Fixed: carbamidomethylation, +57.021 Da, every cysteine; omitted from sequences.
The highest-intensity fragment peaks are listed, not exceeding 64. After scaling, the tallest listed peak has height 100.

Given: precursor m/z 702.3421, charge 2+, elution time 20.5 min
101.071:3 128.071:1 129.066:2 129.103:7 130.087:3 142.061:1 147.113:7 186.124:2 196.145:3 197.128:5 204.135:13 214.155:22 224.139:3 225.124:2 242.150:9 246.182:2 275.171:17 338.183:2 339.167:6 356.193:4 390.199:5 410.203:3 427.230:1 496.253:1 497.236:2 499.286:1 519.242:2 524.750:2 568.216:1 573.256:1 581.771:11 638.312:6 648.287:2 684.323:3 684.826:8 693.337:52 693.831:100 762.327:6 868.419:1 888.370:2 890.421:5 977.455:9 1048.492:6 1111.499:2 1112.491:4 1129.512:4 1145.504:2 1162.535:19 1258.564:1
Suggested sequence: QINASKNEEDAGK - very high, 99%
Mods: none | Elemental formula: C56H94N18O24 | Calculated monoisotopic mass: 1402.6688 Da | Intensity explained: 92% | From protein: Heterogeneous nuclear ribonucleoprotein A/B (HNRNPAB, Q99729) | Protein positions: 58-70 | Taxon: Homo sapiens | Precursor neutral mass: 1402.670 Da
Explained peaks: 147.11 (y1) | 204.14 (y2) | 275.17 (y3) | 390.20 (y4) | 519.24 (y5) | 648.29 (y6) | 762.33 (y7) | 890.42 (y8) | 977.46 (y9) | 1048.49 (y10) | 524.75 (y10(2+)) | 1162.54 (y11) | 581.77 (y11(2+)) | 638.31 (y12(2+)) | 242.15 (b2) | 356.19 (b3) | 427.23 (b4) | 1129.51 (b10) | 129.10 (y1-18) | 130.09 (y1-17) | 186.12 (y2-18) | 1145.50 (y11-17) | 573.26 (y11-17(2+)) | 224.14 (b2-18) | 225.12 (b2-17) | 338.18 (b3-18) | 339.17 (b3-17) | 410.20 (b4-17) | 496.25 (b5-18) | 497.24 (b5-17) | 868.42 (b8-17) | 1111.50 (b10-18) | 1112.49 (b10-17) | 101.07 (a1) | 214.16 (a2) | 693.34 (precursor-18(2+)) | 693.83 (precursor-17(2+)) | 129.07 (int AG)

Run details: Sample from Homo sapiens. The sample: material: cells; strain: 143B.TK- and its rho0 derivative (mixed); method: SILAC labelling, Q Exactive; silac mix: rho0 cells versus parental 143B.TK- cells. Fragmentation mode: HCD.